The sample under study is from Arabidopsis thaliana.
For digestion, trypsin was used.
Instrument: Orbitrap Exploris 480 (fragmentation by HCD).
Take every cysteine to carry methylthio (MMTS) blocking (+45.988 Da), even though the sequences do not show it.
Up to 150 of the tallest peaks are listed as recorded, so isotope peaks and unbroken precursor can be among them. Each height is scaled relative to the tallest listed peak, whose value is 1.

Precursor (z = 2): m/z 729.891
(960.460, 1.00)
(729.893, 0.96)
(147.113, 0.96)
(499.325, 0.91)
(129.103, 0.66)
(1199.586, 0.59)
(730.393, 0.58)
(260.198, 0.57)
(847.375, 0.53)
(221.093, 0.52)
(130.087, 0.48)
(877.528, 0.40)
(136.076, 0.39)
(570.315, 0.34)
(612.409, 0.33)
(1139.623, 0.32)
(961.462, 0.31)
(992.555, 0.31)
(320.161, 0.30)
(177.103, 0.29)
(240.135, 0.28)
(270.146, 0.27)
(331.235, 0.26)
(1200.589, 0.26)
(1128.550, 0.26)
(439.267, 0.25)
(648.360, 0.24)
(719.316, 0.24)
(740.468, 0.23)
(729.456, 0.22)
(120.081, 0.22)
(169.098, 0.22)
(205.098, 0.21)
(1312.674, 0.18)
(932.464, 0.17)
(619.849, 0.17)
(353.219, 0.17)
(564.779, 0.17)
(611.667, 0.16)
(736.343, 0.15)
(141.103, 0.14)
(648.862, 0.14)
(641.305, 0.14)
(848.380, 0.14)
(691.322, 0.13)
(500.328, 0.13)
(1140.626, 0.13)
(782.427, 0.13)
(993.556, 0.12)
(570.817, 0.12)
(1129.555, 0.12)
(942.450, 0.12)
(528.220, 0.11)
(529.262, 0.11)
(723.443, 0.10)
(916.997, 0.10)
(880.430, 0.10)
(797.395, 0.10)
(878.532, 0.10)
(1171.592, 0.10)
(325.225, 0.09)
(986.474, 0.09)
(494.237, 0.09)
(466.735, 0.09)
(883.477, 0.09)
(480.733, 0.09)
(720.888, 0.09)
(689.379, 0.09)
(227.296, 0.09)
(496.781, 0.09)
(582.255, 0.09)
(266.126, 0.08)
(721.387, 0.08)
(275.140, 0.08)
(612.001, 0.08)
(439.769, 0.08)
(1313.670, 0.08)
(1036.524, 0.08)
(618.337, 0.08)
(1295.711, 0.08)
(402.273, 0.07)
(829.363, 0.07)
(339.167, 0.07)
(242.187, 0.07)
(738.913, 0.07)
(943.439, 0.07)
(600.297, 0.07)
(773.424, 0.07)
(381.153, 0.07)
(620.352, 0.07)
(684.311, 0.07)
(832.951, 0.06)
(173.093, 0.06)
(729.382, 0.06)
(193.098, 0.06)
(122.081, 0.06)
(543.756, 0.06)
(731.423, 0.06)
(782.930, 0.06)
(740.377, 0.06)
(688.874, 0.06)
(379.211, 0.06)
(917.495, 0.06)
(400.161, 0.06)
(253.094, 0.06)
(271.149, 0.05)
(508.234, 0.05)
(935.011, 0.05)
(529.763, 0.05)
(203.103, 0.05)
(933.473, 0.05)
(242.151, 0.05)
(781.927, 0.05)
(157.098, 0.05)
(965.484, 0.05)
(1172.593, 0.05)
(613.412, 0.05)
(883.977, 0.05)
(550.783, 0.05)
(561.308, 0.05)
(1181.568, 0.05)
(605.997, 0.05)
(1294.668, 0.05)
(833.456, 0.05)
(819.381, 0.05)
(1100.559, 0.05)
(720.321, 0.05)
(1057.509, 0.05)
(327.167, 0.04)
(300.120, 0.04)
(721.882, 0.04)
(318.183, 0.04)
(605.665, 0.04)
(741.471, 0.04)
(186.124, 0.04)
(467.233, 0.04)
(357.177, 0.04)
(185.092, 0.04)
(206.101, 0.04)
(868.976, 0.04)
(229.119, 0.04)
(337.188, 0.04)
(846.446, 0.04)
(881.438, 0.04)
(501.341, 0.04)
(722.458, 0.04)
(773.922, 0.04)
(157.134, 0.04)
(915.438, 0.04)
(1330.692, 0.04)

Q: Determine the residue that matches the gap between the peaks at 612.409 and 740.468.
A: Observed 128.059, residue mass 128.059, matched to glutamine (Q).

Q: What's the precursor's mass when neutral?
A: 1457.767 Da, where the mass equals 2 times (m/z − 1.00728).

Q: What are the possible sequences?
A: YGVFDHQLPAALK
Posterior probability: 99%

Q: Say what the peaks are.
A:
| m/z | ion |
|---|---|
| 960.460 | b8 |
| 729.893 | p++ |
| 147.113 | y1 |
| 499.325 | y5 |
| 129.103 | y1-H2O |
| 1199.586 | b11 |
| 730.393 | p++ 13C |
| 260.198 | y2 |
| 847.375 | b7 |
| 221.093 | b2 |
| 130.087 | y1-NH3 |
| 877.528 | y8 |
| 136.076 | imm(Y) |
| 570.315 | y10++ |
| 612.409 | y6 |
| 1139.623 | y10 |
| 961.462 | b8 13C |
| 992.555 | y9 |
| 320.161 | b3 |
| 240.135 | int(PAA) |
| 331.235 | y3 |
| 1200.589 | b11 13C |
| 1128.550 | b10 |
| 439.267 | y8++ |
| 648.360 | y12++ |
| 719.316 | b6 |
| 740.468 | y7 |
| 120.081 | imm(F) |
| 169.098 | int(PA) |
| 1312.674 | b12 |
| 932.464 | a8 |
| 619.849 | y11++ |
| 353.219 | int(LPAA) |
| 564.779 | b10++ |
| 141.103 | int(PA-CO) |
| 648.862 | y12++ 13C |
| 848.380 | b7 13C |
| 691.322 | a6 |
| 500.328 | y5 13C |
| 1140.626 | y10 13C |
| 993.556 | y9 13C |
| 570.817 | y10++ 13C |
| 1129.555 | b10 13C |
| 942.450 | b8-H2O |
| 528.220 | int(FDHQ) |
| 529.262 | b9++ |
| 723.443 | y7-NH3 |
| 878.532 | y8 13C |
| 1171.592 | a11 |
| 494.237 | int(DHQL) |
| 480.733 | b8++ |
| 720.888 | p-H2O++ |
| 496.781 | y9++ |
| 582.255 | b5 |
| 266.126 | int(HQ) |
| 721.387 | p-H2O++ 13C |
| 439.769 | y8++ 13C |
| 1313.670 | b12 13C |
| 1295.711 | y12 |
| 402.273 | y4 |
| 829.363 | b7-H2O |
| 242.187 | y2-H2O |
| 943.439 | b8-NH3 |
| 600.297 | b11++ |
| 381.153 | int(DHQ) |
| 620.352 | y11++ 13C |
| 193.098 | a2 |
| 379.211 | int(HQL) |
| 400.161 | int(FDH) |
| 253.094 | int(DH) |
| 529.763 | b9++ 13C |
| 933.473 | a8 13C |
| 242.151 | int(QL) |
| 157.098 | int(GV) |
| 1172.593 | a11 13C |
| 613.412 | y6 13C |
| 561.308 | y10-H2O++ |
| 1181.568 | b11-H2O |
| 1294.668 | b12-H2O |
| 819.381 | a7 |
| 1100.559 | a10 |
| 720.321 | b6 13C |
| 1057.509 | b9 |
| 741.471 | y7 13C |

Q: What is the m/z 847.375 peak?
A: The m/z 847.375 peak is b7, meaning the first 7 residues (YGVFDHQ), charge 1+.

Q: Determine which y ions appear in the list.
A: y1, y2, y3, y4, y5, y6, y7, y8, y9, y10, y11 and y12.